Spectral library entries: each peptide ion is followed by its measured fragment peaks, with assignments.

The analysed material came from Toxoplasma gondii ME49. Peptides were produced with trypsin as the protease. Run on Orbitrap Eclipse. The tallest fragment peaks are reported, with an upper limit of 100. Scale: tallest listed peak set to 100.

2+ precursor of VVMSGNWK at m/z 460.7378
84.081	67	immonium K-NH3
86.091	3	?
86.096	42	?
87.055	3	immonium N
89.071	7	?
101.107	3	immonium K
102.055	3	?
104.053	10	immonium M
110.071	31	?
120.081	78	?
129.102	48	y1-H2O
130.086	3	y1-NH3
133.043	10	?
136.076	3	?
142.123	2	?
143.118	3	?
147.113	7	y1
152.106	3	?
155.118	4	?
158.091	2	?
159.091	24	immonium W
169.134	3	?
171.113	4	?
171.149	100	a2
175.119	21	?
177.102	11	?
185.128	3	?
187.144	5	?
197.129	2	?
197.165	11	?
199.144	33	b2
204.081	4	?
205.097	11	?
215.048	5	?
215.139	5	?
218.150	4	?
219.081	4	?
224.175	2	?
231.115	3	?
232.075	19	?
240.638	6	?
246.127	10	?
246.154	4	?
254.150	4	?
259.104	5	int(SGN)
262.119	8	?
289.187	4	?
305.162	3	?
324.146	2	?
326.183	7	?
331.143	3	?
333.192	17	y2
343.209	60	?
345.161	8	?
360.225	8	?
390.144	10	int(MSGN)
397.706	2	?
402.180	5	?
424.206	2	?
443.115	2	?
445.178	3	?
447.237	3	y3
454.246	4	?
475.250	7	?
478.244	4	?
480.269	21	?
483.196	3	?
487.228	2	y4-NH3
504.256	12	y4
527.331	3	?
531.205	4	?
534.269	3	?
548.229	8	?
555.238	4	?
559.195	5	?
574.259	3	y5-NH3
576.223	6	?
588.336	6	?
591.289	40	y5
627.312	3	?
642.353	12	?
658.318	4	?
659.373	3	?
666.346	11	?
687.281	4	?
704.316	5	y6-H2O
705.306	6	y6-NH3
706.353	6	?
714.393	2	?
716.392	15	?
722.327	100	y6
737.383	8	?
743.406	4	?
773.412	32	?
794.404	44	?
796.356	3	?
807.399	5	?
821.395	20	y7
900.461	3	?
907.488	17	?
Probability: 0.99

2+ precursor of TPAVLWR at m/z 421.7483
74.060	10	a1
84.044	6	?
84.081	5	?
86.096	32	immonium L/I
102.055	2	?
104.053	1	?
110.071	7	?
112.087	2	immonium R-NH3
116.071	2	?
120.081	7	?
127.087	2	?
129.103	4	?
130.065	3	?
130.087	2	?
136.076	14	?
141.103	17	int(PA-CO)
143.118	5	?
147.044	2	?
147.113	3	?
153.103	4	?
155.082	3	?
156.078	1	?
157.096	2	?
157.133	2	?
158.093	3	y1-NH3
159.092	12	immonium W
167.082	1	?
169.098	23	int(PA)
169.133	2	?
171.113	23	a2
173.093	1	?
173.129	6	?
175.119	21	y1
181.098	5	b2-H2O
181.498	2	?
183.113	1	?
185.093	1	?
185.166	1	int(VL-CO)
187.087	2	?
199.108	12	b2
199.180	4	?
200.141	1	?
201.124	3	?
206.128	1	?
208.108	1	?
213.159	1	int(VL)
226.120	2	?
227.177	1	?
246.126	1	?
252.135	4	b3-H2O
253.096	1	?
255.145	1	?
266.162	2	?
268.166	7	int(PAV)
270.146	8	b3
272.174	2	int(LW-CO)
284.171	2	?
284.200	2	?
285.138	1	?
292.129	3	?
300.171	3	int(LW)
321.702	9	?
327.145	3	?
341.221	1	?
344.173	12	y2-NH3
351.202	1	b4-H2O
361.199	11	y2
371.225	26	y6 2+
381.253	2	int(PAVL)
446.277	1	?
453.211	1	?
457.256	5	y3-NH3
458.309	4	?
464.285	1	b5-H2O
469.279	1	?
472.291	2	?
474.283	33	y3
527.335	1	?
543.321	1	?
545.340	17	?
571.359	1	?
573.351	53	y4
599.316	2	?
616.345	1	?
642.394	12	?
644.388	100	y5
646.359	2	?
654.367	2	?
672.405	2	?
724.424	1	?
729.430	2	?
739.439	1	?
741.440	19	y6
Probability: 0.99

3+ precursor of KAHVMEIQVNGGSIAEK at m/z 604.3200
102.055	5	immonium E
104.052	5	immonium M
110.071	23	immonium H
129.102	41	y1-H2O
130.085	7	y1-NH3
147.113	19	y1
169.097	6	?
173.091	5	int(AE-CO)
175.118	6	?
183.112	8	b2-NH3
197.128	10	?
200.139	11	b2
201.086	6	int(AE)
201.123	6	int(SI)
211.108	5	?
214.117	5	int(VN)
216.134	10	?
228.133	8	int(QV)
237.134	11	int(HV)
240.135	8	?
242.150	12	int(IQ)
243.133	7	int(EI)
255.146	6	?
258.144	10	y2-H2O
261.091	11	int(ME)
276.157	8	y2
298.112	5	?
308.172	11	int(AHV)
316.126	12	int(NGGS)
319.188	7	b3-H2O
334.680	6	?
336.166	6	?
337.200	12	b3
347.193	42	y3
348.679	28	b6 2+
359.173	8	?
371.680	5	?
382.713	5	?
391.224	15	?
394.172	7	?
403.705	5	?
404.198	5	?
405.221	20	b7 2+
413.735	15	?
436.267	23	b4
447.236	7	?
455.253	5	?
460.275	8	y4
460.741	13	b8-NH3 2+
461.234	7	?
469.249	31	b8 2+
483.219	8	?
497.220	8	int(HVME)
501.279	5	?
505.245	12	?
518.272	11	?
530.914	9	?
547.308	17	y5
559.291	6	?
567.307	13	b5
572.772	9	?
586.331	5	?
595.286	8	?
595.792	8	?
598.333	51	?
610.303	5	?
617.333	6	?
661.353	62	y7
668.353	14	a6
678.337	13	b6-H2O
679.331	14	?
680.326	7	?
691.317	8	?
696.351	65	b6
700.691	7	?
713.359	9	?
738.356	6	?
740.368	7	?
748.380	12	?
751.369	6	?
758.372	21	y8-NH3
775.395	100	y8
781.435	11	a7
786.374	6	?
791.420	9	b7-H2O
792.409	11	b7-NH3
807.381	12	?
809.434	50	b7
811.421	5	?
824.403	6	?
841.411	7	?
857.431	6	y9-NH3
858.438	8	?
874.465	46	y9
937.493	45	b8
954.501	8	?
968.455	7	?
985.494	18	y10-NH3
1003.470	6	?
1036.557	7	b9
Probability: 0.99